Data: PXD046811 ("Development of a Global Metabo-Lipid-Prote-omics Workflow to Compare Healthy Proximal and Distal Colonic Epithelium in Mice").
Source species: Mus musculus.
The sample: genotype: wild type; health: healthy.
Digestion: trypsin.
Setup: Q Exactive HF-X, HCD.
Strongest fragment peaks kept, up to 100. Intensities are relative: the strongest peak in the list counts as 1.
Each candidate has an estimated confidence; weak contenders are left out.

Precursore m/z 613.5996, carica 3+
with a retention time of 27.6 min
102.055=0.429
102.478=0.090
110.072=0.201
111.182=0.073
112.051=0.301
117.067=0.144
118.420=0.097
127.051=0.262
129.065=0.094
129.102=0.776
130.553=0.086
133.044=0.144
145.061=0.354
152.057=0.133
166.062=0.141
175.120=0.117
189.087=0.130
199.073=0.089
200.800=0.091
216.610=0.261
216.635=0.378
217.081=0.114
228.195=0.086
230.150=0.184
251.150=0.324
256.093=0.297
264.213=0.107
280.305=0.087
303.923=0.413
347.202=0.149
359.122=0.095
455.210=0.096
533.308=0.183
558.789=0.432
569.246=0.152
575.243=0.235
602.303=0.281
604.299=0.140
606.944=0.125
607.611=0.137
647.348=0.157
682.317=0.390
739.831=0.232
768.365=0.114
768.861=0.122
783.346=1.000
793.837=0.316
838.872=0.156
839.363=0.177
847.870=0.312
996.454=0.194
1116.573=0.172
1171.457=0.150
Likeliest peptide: GSESDC(+57.02)SPEDKNSVTAR
How sure: confident, 99%
Not ruled out: none
Mods: carbamidomethylation on C6 | Chemical formula: C70H115N23O33S | Bonds covered: 10 of 16 | Protein match: G patch domain-containing protein 8 (Gpatch8, A2A6A1) | Protein's organism: Mus musculus
Peak identities: 175.120 = y1+, 347.202 = y3+, 533.308 = y5+, 647.348 = y6+, 1116.573 = y10+, 558.789 = y10++, 602.303 = y11++, 682.317 = y12++, 739.831 = y13++, 783.346 = y14++, 847.870 = y15++, 145.061 = b2+, 838.872 = y15-H2O++, 839.363 = y15-NH3++, 127.051 = b2-H2O+, 256.093 = b3-H2O+, 117.067 = a2+, 189.087 = internal SE-CO, 199.073 = internal SE-H2O, 217.081 = internal SE, 102.055 = Imm-E, 133.044 = Imm-C(cam)